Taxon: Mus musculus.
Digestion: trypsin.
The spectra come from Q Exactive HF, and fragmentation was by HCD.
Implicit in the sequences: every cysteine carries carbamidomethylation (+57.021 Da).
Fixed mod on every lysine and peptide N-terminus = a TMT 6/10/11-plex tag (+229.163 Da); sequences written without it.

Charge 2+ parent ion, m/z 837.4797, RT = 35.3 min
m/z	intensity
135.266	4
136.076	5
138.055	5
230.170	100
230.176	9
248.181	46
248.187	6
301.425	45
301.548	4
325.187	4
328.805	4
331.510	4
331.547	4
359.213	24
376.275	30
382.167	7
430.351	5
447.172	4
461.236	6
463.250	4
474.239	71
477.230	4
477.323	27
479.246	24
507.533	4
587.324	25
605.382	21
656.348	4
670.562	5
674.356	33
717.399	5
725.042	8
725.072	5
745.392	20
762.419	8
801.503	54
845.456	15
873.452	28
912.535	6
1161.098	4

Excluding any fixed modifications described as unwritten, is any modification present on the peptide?
No, none.

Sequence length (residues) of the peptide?
Residue count: 11.

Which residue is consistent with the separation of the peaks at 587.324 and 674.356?
The gap equals 87.032 and corresponds to serine (S), which has a residue mass of 87.032.

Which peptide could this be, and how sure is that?
EDLSAQPVQTK [99%]

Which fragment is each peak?
whole tag = 230.170; int. QPV = 325.187; b1 = 359.213; y1 = 376.275; b2 = 474.239; y2 = 477.323; b3 = 587.324; y3 = 605.382; b4-H2O = 656.348; b4 = 674.356; a5 = 717.399; b5 = 745.392; y5 = 801.503; a6 = 845.456; b6 = 873.452; y6-NH3 = 912.535